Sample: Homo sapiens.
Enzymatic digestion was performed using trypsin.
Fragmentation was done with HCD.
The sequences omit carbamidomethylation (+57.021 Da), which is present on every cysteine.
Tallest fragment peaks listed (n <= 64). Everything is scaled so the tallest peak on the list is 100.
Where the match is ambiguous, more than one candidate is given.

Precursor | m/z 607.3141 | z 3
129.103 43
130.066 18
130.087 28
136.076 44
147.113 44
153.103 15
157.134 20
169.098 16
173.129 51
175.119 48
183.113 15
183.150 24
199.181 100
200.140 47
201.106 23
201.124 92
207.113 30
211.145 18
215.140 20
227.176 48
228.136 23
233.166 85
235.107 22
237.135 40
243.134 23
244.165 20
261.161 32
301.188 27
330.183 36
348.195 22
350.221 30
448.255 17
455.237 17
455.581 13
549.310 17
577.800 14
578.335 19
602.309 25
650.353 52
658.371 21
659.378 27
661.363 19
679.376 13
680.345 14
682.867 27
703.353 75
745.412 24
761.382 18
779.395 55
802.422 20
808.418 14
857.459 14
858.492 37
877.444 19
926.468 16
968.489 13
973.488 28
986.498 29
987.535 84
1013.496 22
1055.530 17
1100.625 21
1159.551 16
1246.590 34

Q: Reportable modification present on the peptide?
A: No.

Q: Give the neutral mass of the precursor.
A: Subtract 1.00728 from the m/z and multiply the result by 3: 1818.920 Da.

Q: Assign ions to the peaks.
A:
m/z 147.113: y1 +K
m/z 455.237: y4 +NGH
m/z 602.309: y5 +F
m/z 703.353: y6 +T
m/z 802.422: y7 +V
m/z 973.488: y9 +GN
m/z 1159.551: y11 +GE
m/z 1246.590: y12 +S
m/z 680.345: y13(2+) +L
m/z 261.161: b2 +IF
m/z 348.195: b3 +S
m/z 129.103: y1-H2O
m/z 130.087: y1-NH3
m/z 330.183: b3-H2O
m/z 233.166: a2

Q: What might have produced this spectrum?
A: {"IFSLLSGEGNVTFNGHK": "confident"}

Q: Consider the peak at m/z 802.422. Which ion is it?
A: The peak at m/z 802.422 comes from y7, that is, the last 7 residues (VTFNGHK), charge 1+.

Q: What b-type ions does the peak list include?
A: b2 and b3.